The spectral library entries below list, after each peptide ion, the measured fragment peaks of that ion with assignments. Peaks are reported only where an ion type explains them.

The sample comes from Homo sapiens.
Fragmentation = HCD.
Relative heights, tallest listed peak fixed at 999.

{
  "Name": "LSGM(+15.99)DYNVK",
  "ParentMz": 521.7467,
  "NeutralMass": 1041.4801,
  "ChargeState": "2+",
  "mz": [86.097, 173.129, 929.401, 129.102, 842.372, 147.113, 84.081, 201.123, 865.405, 778.369, 638.313, 130.086, 136.076, 360.224, 240.134, 183.112, 246.180, 104.053, 785.339, 258.143, 145.060, 87.056],
  "intensity": [999, 238, 186, 183, 153, 132, 122, 121, 104, 101, 93, 76, 73, 64, 46, 41, 35, 32, 28, 26, 20, 19],
  "assignment": ["imm(L/I)", "a2", "y8", "y1-H2O", "y7", "y1", "imm(K-NH3)", "b2", "y8-CH4SO", "y7-CH4SO", "y5", "y1-NH3", "imm(Y)", "y3", "b3-H2O", "b2-H2O", "y2", "imm(M)", "y6", "b3", "SG internal", "imm(N)"]
}
Estimated confidence: 0.99

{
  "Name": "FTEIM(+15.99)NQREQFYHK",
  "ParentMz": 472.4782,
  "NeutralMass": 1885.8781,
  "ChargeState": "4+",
  "mz": [120.081, 110.072, 129.102, 136.076, 147.113, 130.086, 221.129, 203.103, 231.096, 625.308, 698.823, 755.370, 666.829, 284.172, 466.221, 249.123, 102.055, 616.794, 723.369, 504.254, 301.130, 447.237, 266.161, 101.071, 594.303, 360.156, 213.087, 616.302, 559.275, 690.817, 690.316],
  "intensity": [999, 264, 211, 181, 177, 139, 128, 121, 109, 106, 102, 89, 82, 78, 69, 63, 61, 59, 56, 50, 45, 42, 38, 38, 35, 32, 31, 30, 29, 19, 19],
  "assignment": ["imm(F)", "imm(H)", "y1-H2O", "imm(Y)", "y1", "y1-NH3", "a2", "TE-CO internal", "TE internal", "y9^2", "y10^2", "y11^2", "y10-CH4SO^2", "y2", "y10^3", "b2", "imm(E)", "y9-NH3^2", "y11-CH4SO^2", "y7^2", "YH internal", "y3", "y2-H2O", "imm(Q)", "y4", "b3-H2O", "TE-H2O internal", "y9-H2O^2", "y8-H2O^2", "y10-NH3^2 isotope", "y10-NH3^2"]
}
Estimated confidence: 0.99

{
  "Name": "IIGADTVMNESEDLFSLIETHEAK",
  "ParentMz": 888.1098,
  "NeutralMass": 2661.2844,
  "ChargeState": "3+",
  "mz": [199.180, 1027.542, 827.421, 1174.606, 714.337, 1218.561, 996.968, 1618.802, 284.196, 227.175, 585.296, 1747.829, 1287.682, 1046.496, 201.123, 1402.717, 484.249, 242.150],
  "intensity": [999, 659, 444, 400, 389, 385, 338, 300, 300, 288, 177, 158, 153, 146, 141, 133, 107, 99],
  "assignment": ["a2", "y9", "y7", "y10", "y6", "y22^2", "y17^2", "y14", "b3", "b2", "y5", "y15", "y11", "y18^2", "y2-NH3", "y12", "y4", "IGA internal"]
}
Estimated confidence: 0.90

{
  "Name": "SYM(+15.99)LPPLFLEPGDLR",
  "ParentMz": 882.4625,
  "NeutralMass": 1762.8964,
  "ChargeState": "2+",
  "mz": [1253.695, 627.351, 398.140, 288.204, 557.306, 1156.641, 946.502, 120.081, 799.438, 175.119, 686.350, 233.133, 261.128, 1366.786, 136.077, 697.392, 334.141, 183.150, 211.145, 308.197, 223.108, 511.222, 483.230, 251.103, 227.103, 578.822, 965.479, 608.277, 102.055, 380.130, 818.418, 850.462],
  "intensity": [999, 983, 522, 426, 243, 172, 133, 121, 115, 96, 87, 79, 75, 70, 68, 65, 65, 64, 56, 52, 51, 50, 50, 46, 45, 35, 19, 18, 18, 18, 17, 17],
  "assignment": ["y11", "y11^2", "b3", "y2", "y5", "y10", "y8", "imm(F)", "y7", "y1", "y6", "M(+15.99)L-CO internal", "M(+15.99)L internal", "y12", "imm(Y)", "PPLFLE internal", "b3-CH4SO", "LP-CO internal", "LP internal", "LPP internal", "a2", "b4", "a4", "b2", "EP internal", "y10^2", "b8", "b5", "imm(E)", "b3-H2O", "b7", "prec-CH4SO^2"]
}
Estimated confidence: 0.99